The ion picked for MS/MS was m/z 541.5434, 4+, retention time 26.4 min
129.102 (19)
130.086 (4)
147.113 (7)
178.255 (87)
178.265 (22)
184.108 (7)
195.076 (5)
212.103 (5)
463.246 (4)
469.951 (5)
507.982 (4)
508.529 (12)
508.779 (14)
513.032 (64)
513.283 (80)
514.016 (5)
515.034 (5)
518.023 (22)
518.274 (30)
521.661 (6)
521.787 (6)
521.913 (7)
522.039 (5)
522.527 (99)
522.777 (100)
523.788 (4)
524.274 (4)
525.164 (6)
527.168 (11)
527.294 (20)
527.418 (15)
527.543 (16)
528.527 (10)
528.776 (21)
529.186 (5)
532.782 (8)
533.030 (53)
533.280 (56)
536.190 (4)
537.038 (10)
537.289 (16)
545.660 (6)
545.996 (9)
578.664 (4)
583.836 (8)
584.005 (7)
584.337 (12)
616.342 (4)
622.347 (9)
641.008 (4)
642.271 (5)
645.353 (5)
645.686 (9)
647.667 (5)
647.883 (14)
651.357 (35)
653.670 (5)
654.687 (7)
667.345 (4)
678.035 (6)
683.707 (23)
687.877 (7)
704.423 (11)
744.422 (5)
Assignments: y1-H2O+ 129.102 | y1-NH3+ 130.086 | y1+ 147.113 | a2+ 184.108 | b2-NH3+ 195.076 | b2+ 212.103 | y8++ 463.246 | y12+++ 469.951 | y18++++ 513.032 | y18++++ isotope 513.283 | y9++ 527.294 | b5+ 529.186 | precursor-H2O++++ 537.038 | precursor-NH3++++ 537.289 | y14+++ 545.660 | y14+++ isotope 545.996 | y10++ 583.836 | y15+++ 584.005 | y15+++ isotope 584.337 | y16+++ 622.347 | y11++ 647.883 | y17+++ 651.357 | y18+++ 683.707 | y12++ 704.423
Rank 1: NPSDDNILKIKQGAKEQHK - 99%
PTMs: none
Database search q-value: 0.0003
From protein: Plexin-D1 (PLXND1, Q9Y4D7)
Location: 258-276

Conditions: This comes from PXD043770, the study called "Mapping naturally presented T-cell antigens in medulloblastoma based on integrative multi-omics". The sample originates from Homo sapiens. Sample conditions: material: brain tumor tissue; clinical group: medulloblastoma; extract: HLA class II immunoprecipitation (Tü39 and L243). No protease digestion was performed before the peptides were measured. Instrument: Orbitrap Fusion Lumos, HCD.